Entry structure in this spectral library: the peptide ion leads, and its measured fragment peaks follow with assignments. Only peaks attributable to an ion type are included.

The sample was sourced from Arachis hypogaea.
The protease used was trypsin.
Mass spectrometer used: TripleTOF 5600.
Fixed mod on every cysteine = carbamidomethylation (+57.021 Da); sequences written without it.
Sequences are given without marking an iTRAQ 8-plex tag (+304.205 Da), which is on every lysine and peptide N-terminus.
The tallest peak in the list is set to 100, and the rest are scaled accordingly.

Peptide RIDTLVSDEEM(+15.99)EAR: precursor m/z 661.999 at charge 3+
246.156 = 71 = y2
305.211 = 27 = intact tag
375.192 = 26 = y3
501.817 = 45 = b6 2+
545.325 = 26 = b7 2+
587.276 = 32 = y5-CH4SO
640.672 = 55 = precursor-CH4SO 3+
656.340 = 19 = precursor-NH3 3+
689.423 = 100 = b3
762.476 = 25 = a4
773.441 = 20 = b4-NH3
790.471 = 26 = b4
886.513 = 17 = b5-NH3
895.359 = 20 = y7
903.551 = 52 = b5
918.381 = 97 = y8-CH4SO
982.376 = 48 = y8
1002.624 = 25 = b6
1186.658 = 27 = b8-H2O
1204.691 = 36 = b8
1333.732 = 50 = b9
1462.761 = 39 = b10
Confidence: 99%